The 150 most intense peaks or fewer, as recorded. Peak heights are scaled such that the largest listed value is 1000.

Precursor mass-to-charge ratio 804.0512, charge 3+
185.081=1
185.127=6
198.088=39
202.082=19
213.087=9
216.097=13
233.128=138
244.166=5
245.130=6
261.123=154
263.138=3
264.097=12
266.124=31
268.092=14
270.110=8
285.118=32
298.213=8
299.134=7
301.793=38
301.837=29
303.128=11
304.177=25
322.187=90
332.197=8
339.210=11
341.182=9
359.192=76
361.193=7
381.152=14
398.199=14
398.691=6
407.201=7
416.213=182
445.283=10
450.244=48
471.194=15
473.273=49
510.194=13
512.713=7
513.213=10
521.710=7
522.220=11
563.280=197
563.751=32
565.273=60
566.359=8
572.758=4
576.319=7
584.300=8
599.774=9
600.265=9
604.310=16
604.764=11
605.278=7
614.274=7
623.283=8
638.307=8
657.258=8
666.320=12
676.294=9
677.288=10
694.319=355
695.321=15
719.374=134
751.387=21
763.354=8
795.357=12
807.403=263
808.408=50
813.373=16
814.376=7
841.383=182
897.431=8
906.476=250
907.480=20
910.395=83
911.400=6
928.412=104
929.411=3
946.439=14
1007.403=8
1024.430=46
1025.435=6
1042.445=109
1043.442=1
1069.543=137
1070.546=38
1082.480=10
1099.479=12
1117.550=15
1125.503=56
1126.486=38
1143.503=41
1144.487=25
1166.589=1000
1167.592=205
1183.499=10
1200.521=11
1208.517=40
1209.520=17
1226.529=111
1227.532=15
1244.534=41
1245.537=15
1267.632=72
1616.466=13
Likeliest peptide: ALHQDEFSNTTPYVIMFGPDK
Probability correct: 99%
Calculated mass: 2409.1311 Da
Intensity explained: 85%
Backbone bonds with an ion: 16 of 20
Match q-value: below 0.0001
Protein: Calcium-binding protein cnx1 (SMACR_04852, A0A8S8ZU24)
Organism: Sordaria macrospora
Neutral mass: 2409.132 Da
Residues the ladder does not order: A1-L2, I15-M16, P19-K21
Matched peaks: {"359.192": "y3", "416.213": "y4", "563.280": "y5", "807.403": "y7", "906.476": "y8", "1069.543": "y9", "1166.589": "y10", "1267.632": "y11", "185.127": "b2", "322.187": "b3", "450.244": "b4", "565.273": "b5", "694.319": "b6", "841.383": "b7", "928.412": "b8", "1042.445": "b9", "1143.503": "b10", "341.182": "y3-H2O", "398.199": "y4-H2O", "304.177": "b3-H2O", "677.288": "b6-NH3", "910.395": "b8-H2O", "513.213": "b9-NH3^2", "1125.503": "b10-H2O", "1126.486": "b10-NH3", "1226.529": "b11-H2O", "666.320": "a6", "198.088": "int NT-H2O", "202.082": "int SN", "213.087": "int PD", "216.097": "int NT", "233.128": "int PY-CO", "245.130": "int IM", "261.123": "int PY", "263.138": "int YV", "266.124": "int HQ", "270.110": "int GPD", "285.118": "int SNT-H2O", "303.128": "int SNT", "381.152": "int HQD", "473.273": "int PYVI", "510.194": "int HQDE", "604.310": "int PYVIM", "751.387": "int PYVIMF", "695.321": "b6 M+1", "808.408": "y7 M+1", "907.480": "y8 M+1", "911.400": "b8-H2O M+1", "929.411": "b8 M+1", "1043.442": "b9 M+1", "1070.546": "y9 M+1", "1167.592": "y10 M+1", "1227.532": "b11-H2O M+1"}

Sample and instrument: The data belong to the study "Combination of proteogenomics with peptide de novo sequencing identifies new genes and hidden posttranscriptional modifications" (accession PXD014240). Sampled organism(s): Sordaria macrospora. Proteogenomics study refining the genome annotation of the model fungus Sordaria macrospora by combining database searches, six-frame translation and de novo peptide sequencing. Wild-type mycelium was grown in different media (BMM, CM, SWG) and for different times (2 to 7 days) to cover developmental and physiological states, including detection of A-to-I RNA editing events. Experimental condition: strain: R19027 (wild type); genotype: wild type; genome: PRJNA391581; material: mycelium; time: 7 days; medium: BMM liquid medium; method: trypsin digestion, pH 8. The proteins had been digested by trypsin.